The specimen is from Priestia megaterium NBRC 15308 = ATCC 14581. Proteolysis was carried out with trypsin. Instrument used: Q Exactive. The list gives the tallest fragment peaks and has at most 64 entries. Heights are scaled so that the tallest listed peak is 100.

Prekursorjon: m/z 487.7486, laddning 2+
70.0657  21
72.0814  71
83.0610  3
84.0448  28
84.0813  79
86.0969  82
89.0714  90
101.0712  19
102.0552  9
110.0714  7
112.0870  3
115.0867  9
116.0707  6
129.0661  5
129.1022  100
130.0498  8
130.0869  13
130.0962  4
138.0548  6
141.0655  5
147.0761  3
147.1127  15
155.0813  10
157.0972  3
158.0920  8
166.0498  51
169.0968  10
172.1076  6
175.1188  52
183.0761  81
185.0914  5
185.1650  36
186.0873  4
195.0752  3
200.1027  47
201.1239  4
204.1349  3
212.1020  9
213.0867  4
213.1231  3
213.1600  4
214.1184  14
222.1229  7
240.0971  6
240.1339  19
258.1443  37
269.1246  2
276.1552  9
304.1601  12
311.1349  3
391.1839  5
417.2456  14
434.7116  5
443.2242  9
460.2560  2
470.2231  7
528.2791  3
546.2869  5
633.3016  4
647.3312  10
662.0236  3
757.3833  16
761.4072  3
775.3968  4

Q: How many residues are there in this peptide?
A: Length: 8 residues.

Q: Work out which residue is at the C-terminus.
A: Arginine (R).

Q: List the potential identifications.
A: AQQTELER (confident)

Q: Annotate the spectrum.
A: 175.1188 (y1) | 304.1601 (y2) | 417.2456 (y3) | 546.2869 (y4) | 647.3312 (y5) | 775.3968 (y6) | 200.1027 (b2) | 158.0920 (y1-NH3) | 528.2791 (y4-H2O) | 757.3833 (y6-H2O) | 443.2242 (y7-H2O²⁺) | 183.0761 (b2-NH3) | 311.1349 (b3-NH3) | 172.1076 (a2) | 84.0448 (imm E-H2O) | 86.0969 (imm L/I) | 101.0712 (imm Q) | 102.0552 (imm E) | 112.0870 (imm R-NH3)

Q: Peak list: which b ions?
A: b2.

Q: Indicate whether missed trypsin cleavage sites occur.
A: No missed sites.